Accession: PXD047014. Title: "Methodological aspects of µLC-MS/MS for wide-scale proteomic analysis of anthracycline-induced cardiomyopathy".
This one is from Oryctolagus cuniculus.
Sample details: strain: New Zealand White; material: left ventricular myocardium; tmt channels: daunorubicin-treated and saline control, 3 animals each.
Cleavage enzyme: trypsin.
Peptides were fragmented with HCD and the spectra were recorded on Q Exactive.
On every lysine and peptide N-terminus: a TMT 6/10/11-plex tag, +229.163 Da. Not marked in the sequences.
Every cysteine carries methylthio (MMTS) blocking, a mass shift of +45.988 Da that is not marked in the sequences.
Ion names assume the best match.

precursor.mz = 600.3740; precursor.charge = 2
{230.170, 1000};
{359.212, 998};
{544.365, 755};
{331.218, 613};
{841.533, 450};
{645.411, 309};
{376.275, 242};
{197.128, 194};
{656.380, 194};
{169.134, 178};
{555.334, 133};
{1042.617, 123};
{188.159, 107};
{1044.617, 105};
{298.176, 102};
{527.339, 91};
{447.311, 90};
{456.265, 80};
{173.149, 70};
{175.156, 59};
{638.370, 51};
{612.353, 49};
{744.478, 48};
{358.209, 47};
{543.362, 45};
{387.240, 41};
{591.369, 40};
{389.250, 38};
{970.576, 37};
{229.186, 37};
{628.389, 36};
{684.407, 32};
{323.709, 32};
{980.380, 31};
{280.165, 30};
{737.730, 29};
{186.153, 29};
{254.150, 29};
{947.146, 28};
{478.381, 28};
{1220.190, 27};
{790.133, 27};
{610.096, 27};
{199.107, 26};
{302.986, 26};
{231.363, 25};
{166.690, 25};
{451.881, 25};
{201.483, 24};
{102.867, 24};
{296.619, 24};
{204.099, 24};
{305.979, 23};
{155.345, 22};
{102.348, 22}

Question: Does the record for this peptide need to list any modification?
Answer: No, there is none to report.

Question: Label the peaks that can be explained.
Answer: 230.170 (cleaved tag); 359.212 (b1+); 544.365 (y3+); 331.218 (a1+); 841.533 (y6+); 645.411 (y4+); 376.275 (y1+); 197.128 (internal PV); 656.380 (b4+); 169.134 (internal PV-CO); 555.334 (b3+); 298.176 (internal PVT); 527.339 (a3+); 447.311 (y2+); 456.265 (b2+); 638.370 (b4-H2O+); 744.478 (y5+); 591.369 (p-H2O++); 628.389 (y4-NH3+); 280.165 (internal PVT-H2O); 199.107 (internal TP)

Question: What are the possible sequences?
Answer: EPVTPAK (confidence 0.99)